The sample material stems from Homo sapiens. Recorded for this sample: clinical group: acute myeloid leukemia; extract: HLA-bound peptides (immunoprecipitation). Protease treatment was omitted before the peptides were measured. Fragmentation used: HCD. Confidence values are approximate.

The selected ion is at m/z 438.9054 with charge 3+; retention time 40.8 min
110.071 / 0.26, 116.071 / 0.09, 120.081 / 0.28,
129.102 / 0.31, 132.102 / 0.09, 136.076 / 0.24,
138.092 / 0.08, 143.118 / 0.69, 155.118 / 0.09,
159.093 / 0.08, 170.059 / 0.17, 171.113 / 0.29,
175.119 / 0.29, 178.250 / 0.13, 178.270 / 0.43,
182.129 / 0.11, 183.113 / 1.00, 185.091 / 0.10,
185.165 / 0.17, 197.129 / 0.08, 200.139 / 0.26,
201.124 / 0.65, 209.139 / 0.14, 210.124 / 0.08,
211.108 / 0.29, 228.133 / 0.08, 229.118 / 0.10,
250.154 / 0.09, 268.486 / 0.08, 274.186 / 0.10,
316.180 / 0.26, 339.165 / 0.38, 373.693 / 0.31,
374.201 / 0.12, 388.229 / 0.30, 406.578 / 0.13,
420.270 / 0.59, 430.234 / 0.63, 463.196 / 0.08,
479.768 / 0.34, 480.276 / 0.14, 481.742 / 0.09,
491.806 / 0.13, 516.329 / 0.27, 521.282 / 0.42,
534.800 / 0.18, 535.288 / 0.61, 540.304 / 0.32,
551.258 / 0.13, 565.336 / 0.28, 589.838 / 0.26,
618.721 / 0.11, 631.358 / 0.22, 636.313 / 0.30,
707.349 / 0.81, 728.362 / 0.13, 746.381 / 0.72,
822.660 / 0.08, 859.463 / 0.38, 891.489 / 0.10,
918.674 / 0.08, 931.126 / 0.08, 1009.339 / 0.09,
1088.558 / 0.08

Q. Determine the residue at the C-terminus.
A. Arginine, R.

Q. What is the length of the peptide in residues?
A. Its length is 11 residues.

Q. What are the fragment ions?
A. 175.12 is y1, 274.19 is y2, 388.23 is y3, 516.33 is y4, 631.36 is y5, 316.18 is y5(2+), 746.38 is y6, 373.69 is y6(2+), 859.46 is y7, 430.23 is y7(2+), 479.77 is y8(2+), 229.12 is b2, 250.15 is y4-17(2+), 728.36 is y6-18, 534.80 is y9-18(2+), 535.29 is y9-17(2+), 211.11 is b2-18, 339.17 is b3-18, 201.12 is a2

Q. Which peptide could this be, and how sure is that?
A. EVQVLDDKNVR, almost certain, 99%